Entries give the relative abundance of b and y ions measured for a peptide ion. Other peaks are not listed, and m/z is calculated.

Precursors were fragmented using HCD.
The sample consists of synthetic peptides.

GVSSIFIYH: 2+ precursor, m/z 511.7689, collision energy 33
156.077	100	y1
157.097	43	b2
244.129	8	b3
319.140	88	y2
331.161	1	b4
346.692	3	y5++
432.224	22	y3
579.293	52	y4
692.377	17	y5
779.409	12	y6
866.441	33	y7

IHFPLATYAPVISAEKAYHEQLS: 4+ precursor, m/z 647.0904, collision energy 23
106.050	1	y1
110.071	1	immonium H
219.134	2	y2
251.150	4	b2
304.681	1	b5++
340.200	1	b6++
347.193	1	y3
390.724	4	b7++
398.219	6	b3
472.255	5	b8++
476.235	1	y4
495.271	1	b4
507.774	6	b9++
524.607	26	y14+++
548.286	4	y15+++
552.770	1	y9++
602.640	1	y16+++
608.355	7	b5
613.294	3	y5
631.804	2	y11++
636.323	2	y17+++
679.393	13	b6
688.346	7	y12++
737.880	4	y13++
776.357	1	y6
779.070	1	y21+++
780.440	17	b7
786.407	100	y14++
821.925	24	y15++
847.394	2	y7
903.457	14	y16++
943.504	7	b8
953.981	4	y17++
975.489	1	y8
989.499	2	y18++
1014.541	6	b9
1104.532	1	y9
1175.569	1	y10
1262.601	2	y11
1375.685	1	y12

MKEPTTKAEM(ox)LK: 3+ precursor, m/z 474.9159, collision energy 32
147.113	28	y1
260.143	22	b2
260.197	11	y2
294.147	1	b5++
304.160	1	y5++
368.207	7	y6++
389.185	32	b3
407.232	10	y3
418.731	7	y7++
444.236	5	b8++
469.255	20	y8++
517.781	100	y9++
536.275	13	y4
582.302	24	y10++
587.286	2	b5
607.312	51	y5
646.350	50	y11++
688.333	4	b6
735.407	16	y6
836.455	15	y7
937.502	8	y8
1034.555	22	y9
1163.598	3	y10